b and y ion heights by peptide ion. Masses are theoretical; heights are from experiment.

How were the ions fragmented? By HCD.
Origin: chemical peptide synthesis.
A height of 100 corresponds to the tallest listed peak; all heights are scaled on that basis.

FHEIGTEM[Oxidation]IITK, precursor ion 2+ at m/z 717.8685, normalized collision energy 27
147.113 | 33 "y1"
248.160 | 22 "y2"
285.135 | 100 "b2"
414.177 | 18 "b3"
527.261 | 22 "b4"
644.334 | 41 "y11²⁺"
908.476 | 40 "y8"
1021.560 | 23 "y9"
1150.602 | 94 "y10"

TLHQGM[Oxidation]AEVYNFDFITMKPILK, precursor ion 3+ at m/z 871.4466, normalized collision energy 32
147.113 | 30 "y1"
187.144 | 12 "y3²⁺"
215.139 | 13 "b2"
260.197 | 32 "y2"
352.198 | 41 "b3"
442.700 | 8 "b8²⁺"
470.334 | 100 "y4"
480.257 | 9 "b4"
537.278 | 10 "b5"
598.429 | 29 "y5"
704.322 | 10 "b12²⁺"
729.469 | 18 "y6"
830.517 | 48 "y7"
884.393 | 47 "b8"
943.601 | 23 "y8"
983.461 | 45 "b9"
1090.669 | 10 "y9"
1205.696 | 21 "y10"
1260.568 | 13 "b11"
1522.663 | 11 "b13"

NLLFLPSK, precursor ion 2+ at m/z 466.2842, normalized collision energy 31
147.113 | 6 "y1"
228.134 | 23 "b2"
234.145 | 7 "y2"
331.198 | 100 "y3"
341.218 | 12 "b3"
352.721 | 1 "y6²⁺"
444.282 | 18 "y4"
488.287 | 1 "b4"
591.350 | 29 "y5"
704.434 | 44 "y6"
817.518 | 2 "y7"

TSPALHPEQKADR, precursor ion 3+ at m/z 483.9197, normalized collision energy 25
175.119 | 2 "y1"
189.087 | 16 "b2"
309.172 | 1 "y5²⁺"
361.183 | 1 "y3"
422.220 | 7 "y7²⁺"
490.749 | 5 "y8²⁺"
545.288 | 1 "b10²⁺"
547.291 | 4 "y9²⁺"
582.810 | 7 "y10²⁺"
617.337 | 1 "y5"
631.336 | 100 "y11²⁺"
674.852 | 4 "y12²⁺"
843.432 | 6 "y7"
980.491 | 1 "y8"

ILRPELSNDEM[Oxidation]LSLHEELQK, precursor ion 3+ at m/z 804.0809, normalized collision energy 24
147.113 | 75 "y1"
275.171 | 33 "y2"
383.277 | 42 "b3"
388.255 | 30 "y3"
392.203 | 52 "y6²⁺"
448.745 | 17 "y7²⁺"
492.261 | 34 "y8²⁺"
517.298 | 18 "y4"
519.783 | 32 "b9²⁺"
548.803 | 24 "y9²⁺"
584.304 | 37 "b10²⁺"
609.372 | 17 "b5"
622.321 | 27 "y10²⁺"
646.341 | 35 "y5"
657.822 | 92 "b11²⁺"
686.842 | 49 "y11²⁺"
714.364 | 22 "b12²⁺"
722.456 | 12 "b6"
744.356 | 9 "y12²⁺"
757.880 | 37 "b13²⁺"
809.488 | 16 "b7"
844.893 | 9 "y14²⁺"
882.951 | 24 "b15²⁺"
896.484 | 40 "y7"
923.531 | 12 "b8"
947.472 | 31 "b16²⁺"
983.516 | 82 "y8"
1011.994 | 87 "b17²⁺"
1014.483 | 27 "y17²⁺"
1038.558 | 53 "b9"
1068.536 | 100 "b18²⁺"
1092.534 | 11 "y18²⁺"
1096.600 | 33 "y9"
1132.565 | 99 "b19²⁺"
1167.600 | 27 "b10"
1243.635 | 11 "y10"
1314.636 | 26 "b11"
1427.720 | 8 "b12"
1627.836 | 12 "b14"

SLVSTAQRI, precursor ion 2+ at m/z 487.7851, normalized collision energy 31
132.102 | 3 "y1"
201.123 | 55 "b2"
288.203 | 3 "y2"
294.677 | 1 "y5²⁺"
300.192 | 8 "b3"
387.224 | 2 "b4"
387.727 | 2 "y7²⁺"
416.262 | 7 "y3"
487.299 | 30 "y4"
588.346 | 40 "y5"
675.378 | 100 "y6"
774.447 | 55 "y7"

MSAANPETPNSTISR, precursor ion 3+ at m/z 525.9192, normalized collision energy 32
175.119 | 12 "y1"
219.080 | 24 "b2"
262.151 | 13 "y2"
290.117 | 12 "b3"
361.154 | 7 "b4"
375.235 | 9 "y3"
387.709 | 31 "y7²⁺"
438.233 | 6 "y8²⁺"
475.197 | 32 "b5"
476.283 | 9 "y4"
551.280 | 7 "y10²⁺"
563.315 | 18 "y5"
572.250 | 9 "b6"
677.358 | 25 "y6"
701.292 | 11 "b7"
774.410 | 100 "y7"
875.458 | 21 "y8"
1101.553 | 6 "y10"

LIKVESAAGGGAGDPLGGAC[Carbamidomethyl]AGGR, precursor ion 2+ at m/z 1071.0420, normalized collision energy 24
175.119 | 3 "y1"
227.175 | 2 "b2"
232.140 | 2 "y2"
289.162 | 7 "y3"
355.270 | 6 "b3"
360.199 | 4 "y4"
454.339 | 15 "b4"
520.230 | 7 "y5"
583.381 | 11 "b5"
591.267 | 3 "y6"
648.288 | 6 "y7"
670.413 | 6 "b6"
705.310 | 18 "y8"
741.451 | 13 "b7"
812.488 | 26 "b8"
869.509 | 9 "b9"
893.910 | 4 "y21²⁺"
915.447 | 100 "y10"
926.531 | 6 "b10"
957.958 | 24 "y22²⁺"
983.552 | 6 "b11"
1014.500 | 2 "y23²⁺"
1030.474 | 6 "y11"
1054.589 | 13 "b12"
1087.495 | 19 "y12"
1111.611 | 5 "b13"
1158.532 | 6 "y13"
1215.553 | 11 "y14"
1226.638 | 59 "b14"
1272.575 | 15 "y15"
1329.596 | 36 "y16"
1400.634 | 23 "y17"
1436.774 | 8 "b16"
1471.671 | 7 "y18"
1493.796 | 1 "b17"
1558.703 | 12 "y19"
1621.854 | 2 "b19"
1687.745 | 12 "y20"
1786.814 | 9 "y21"
1852.922 | 2 "b21"

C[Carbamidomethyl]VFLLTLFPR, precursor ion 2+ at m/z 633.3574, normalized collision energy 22
175.119 | 1 "y1"
260.106 | 23 "b2"
272.172 | 9 "y2"
407.175 | 14 "b3"
419.240 | 11 "y3"
520.259 | 10 "b4"
532.324 | 6 "y4"
633.372 | 100 "y5"
734.391 | 2 "b6"
746.456 | 18 "y6"
847.475 | 2 "b7"
859.540 | 11 "y7"
994.543 | 2 "b8"
1006.608 | 35 "y8"